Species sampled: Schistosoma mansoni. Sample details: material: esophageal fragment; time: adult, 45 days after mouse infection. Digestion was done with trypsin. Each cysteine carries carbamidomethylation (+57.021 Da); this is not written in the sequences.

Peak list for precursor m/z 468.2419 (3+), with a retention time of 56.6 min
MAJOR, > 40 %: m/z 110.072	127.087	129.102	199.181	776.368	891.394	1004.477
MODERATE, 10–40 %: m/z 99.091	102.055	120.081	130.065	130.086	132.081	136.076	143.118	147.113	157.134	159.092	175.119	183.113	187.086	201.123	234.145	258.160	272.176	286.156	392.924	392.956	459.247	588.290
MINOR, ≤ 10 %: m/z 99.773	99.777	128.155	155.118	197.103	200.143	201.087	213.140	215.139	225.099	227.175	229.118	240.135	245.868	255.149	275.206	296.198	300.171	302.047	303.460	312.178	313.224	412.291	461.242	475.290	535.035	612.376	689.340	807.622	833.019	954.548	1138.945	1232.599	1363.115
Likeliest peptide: VWLLDSTEFHR (confident)
Formula: C65H95N17O18 | Calculated monoisotopic mass: 1401.7041 Da | Intensity explained: 56% | Cleavages seen: 9 of 10 | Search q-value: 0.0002 | Protein: BSD domain-containing protein (A0A3Q0KE07) | Location: 398-408 | Taxon: Schistosoma mansoni | Order not shown by the fragments: V1-W2
Peak identities:
imm. E: 102.055
imm. H: 110.072
imm. F: 120.081
imm. W: 159.092
y1: 175.119
int LL-CO: 199.181
int LD-CO: 201.123
int LL: 227.175
int LD: 229.118
a2: 258.160
int WL-CO: 272.176
b2: 286.156
int WL: 300.171
y2: 312.178
y3: 459.247
y4: 588.290
y5: 689.340
y6: 776.368
y7: 891.394
y8: 1004.477